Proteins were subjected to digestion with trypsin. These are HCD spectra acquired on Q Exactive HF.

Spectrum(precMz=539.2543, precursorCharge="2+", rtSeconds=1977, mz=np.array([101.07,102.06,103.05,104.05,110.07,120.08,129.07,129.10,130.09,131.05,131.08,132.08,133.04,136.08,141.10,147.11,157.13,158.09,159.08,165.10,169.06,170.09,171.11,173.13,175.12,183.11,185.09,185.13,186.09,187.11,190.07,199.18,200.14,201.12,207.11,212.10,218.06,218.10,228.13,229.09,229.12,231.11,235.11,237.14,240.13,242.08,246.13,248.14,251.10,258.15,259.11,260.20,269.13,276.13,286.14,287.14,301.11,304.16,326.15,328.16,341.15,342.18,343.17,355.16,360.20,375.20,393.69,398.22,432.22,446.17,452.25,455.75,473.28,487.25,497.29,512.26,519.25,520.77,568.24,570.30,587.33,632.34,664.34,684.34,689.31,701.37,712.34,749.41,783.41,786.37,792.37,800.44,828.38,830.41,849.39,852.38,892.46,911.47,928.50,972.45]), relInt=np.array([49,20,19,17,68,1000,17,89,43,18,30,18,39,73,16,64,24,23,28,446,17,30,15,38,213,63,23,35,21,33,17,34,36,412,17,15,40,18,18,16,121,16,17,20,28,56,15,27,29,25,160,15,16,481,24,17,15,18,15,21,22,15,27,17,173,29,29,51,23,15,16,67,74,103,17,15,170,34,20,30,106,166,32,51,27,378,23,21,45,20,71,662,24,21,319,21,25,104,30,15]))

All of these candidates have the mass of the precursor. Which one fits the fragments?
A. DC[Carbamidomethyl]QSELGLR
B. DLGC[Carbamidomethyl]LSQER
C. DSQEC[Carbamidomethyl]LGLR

Choice B, DLGC[Carbamidomethyl]LSQER. Per candidate, the matched b and y ions number 1 for A, 10 for B and 1 for C.

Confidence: secure, 99%
What each peak is: 175.12: y1 +R; 304.16: y2 +E; 432.22: y3 +Q; 519.25: y4 +S; 632.34: y5 +L; 792.37: y6 +C[Carbamidomethyl]; 849.39: y7 +G; 229.12: b2 +DL; 286.14: b3 +G; 446.17: b4 +C[Carbamidomethyl]; 158.09: y1-NH3; 287.14: y2-NH3; 201.12: a2; 258.15: a3; 101.07: imm. Q; 102.06: imm. E; 133.04: imm. C(cam)
Further peaks fit a co-eluting peptide: FQVNNLGQR, 2+, precursor 538.29. Ions: 276.13: b2; 360.20: y3; 375.20: b3; 473.28: y4; 587.33: y5; 701.37: y6; 800.44: y7; 928.50: y8